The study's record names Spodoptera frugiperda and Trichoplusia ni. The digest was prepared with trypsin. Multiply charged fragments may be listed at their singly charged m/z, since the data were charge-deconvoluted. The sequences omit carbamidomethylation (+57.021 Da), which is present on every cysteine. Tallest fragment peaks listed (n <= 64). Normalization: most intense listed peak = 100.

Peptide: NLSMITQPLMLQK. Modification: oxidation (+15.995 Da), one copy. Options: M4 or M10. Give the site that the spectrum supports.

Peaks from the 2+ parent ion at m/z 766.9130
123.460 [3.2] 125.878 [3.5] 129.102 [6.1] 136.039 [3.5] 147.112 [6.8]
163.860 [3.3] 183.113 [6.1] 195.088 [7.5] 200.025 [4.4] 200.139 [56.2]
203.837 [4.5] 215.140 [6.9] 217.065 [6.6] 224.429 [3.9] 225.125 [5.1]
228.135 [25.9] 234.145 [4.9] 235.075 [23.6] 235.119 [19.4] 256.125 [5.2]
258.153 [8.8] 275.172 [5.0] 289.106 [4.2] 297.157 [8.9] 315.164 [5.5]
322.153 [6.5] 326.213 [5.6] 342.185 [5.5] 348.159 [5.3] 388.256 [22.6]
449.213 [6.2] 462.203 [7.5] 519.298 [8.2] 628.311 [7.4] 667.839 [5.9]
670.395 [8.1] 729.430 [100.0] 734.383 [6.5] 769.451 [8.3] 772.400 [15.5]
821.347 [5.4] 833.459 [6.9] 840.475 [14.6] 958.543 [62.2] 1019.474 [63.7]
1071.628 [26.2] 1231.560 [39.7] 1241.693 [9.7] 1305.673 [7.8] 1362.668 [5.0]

Ion evidence (y6 at 729.430, y8 at 958.543 and y9 at 1071.628) fits M4, not M10. The modified residue is M4: NLSM[Oxidation]ITQPLMLQK.

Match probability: 99%
Identified fragments:
129.102  y1-H2O
147.112  y1
200.139  a2
215.140  int(IT)
217.065  int(SM[Oxidation]-H2O)
228.135  b2
235.075  int(SM[Oxidation])
275.172  y2
297.157  b3-H2O
315.164  b3
342.185  int(PLM)
348.159  int(LSM[Oxidation])
388.256  y3
462.203  b4
519.298  y4
729.430  y6
840.475  y7-NH3
958.543  y8
1071.628  y9
1241.693  y11-CH4SO
1305.673  y11